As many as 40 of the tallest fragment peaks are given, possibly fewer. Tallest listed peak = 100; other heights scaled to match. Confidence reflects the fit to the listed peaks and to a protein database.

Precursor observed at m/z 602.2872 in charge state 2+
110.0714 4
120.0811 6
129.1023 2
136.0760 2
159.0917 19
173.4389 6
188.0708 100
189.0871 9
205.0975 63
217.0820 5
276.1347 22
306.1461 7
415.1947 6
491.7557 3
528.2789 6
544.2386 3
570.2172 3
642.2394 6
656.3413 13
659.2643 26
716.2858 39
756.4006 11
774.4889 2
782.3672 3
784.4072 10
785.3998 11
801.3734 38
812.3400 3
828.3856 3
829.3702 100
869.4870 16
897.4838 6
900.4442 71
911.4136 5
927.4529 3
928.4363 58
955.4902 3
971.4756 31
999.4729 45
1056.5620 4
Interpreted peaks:
829.37,b7
900.44,a8
205.10,y1
928.44,b8
999.47,b9
716.29,b6
801.37,a7
971.48,a9
659.26,b5
276.13,y2
159.09,immonium W
642.24,b5-NH3
415.19,b3
911.41,b8-NH3
812.34,b7-NH3
544.24,b4
Suggested sequence: REEEDGLVAW, probability 0.99
Formula: C52H78N14O19; Error: +2.6 ppm; Share of listed intensity explained: 69%; Cleavages seen: 7 of 9; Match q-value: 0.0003; From protein: NAD-capped RNA hydrolase NUDT12 (NUDT12, Q9BQG2); Protein positions: 218-227; Precursor neutral mass: 1202.560 Da

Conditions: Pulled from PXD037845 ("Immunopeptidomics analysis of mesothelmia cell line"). Origin (species): Homo sapiens. Which protease was used? None; the peptides were measured undigested. Acquisition instrument: Orbitrap Fusion.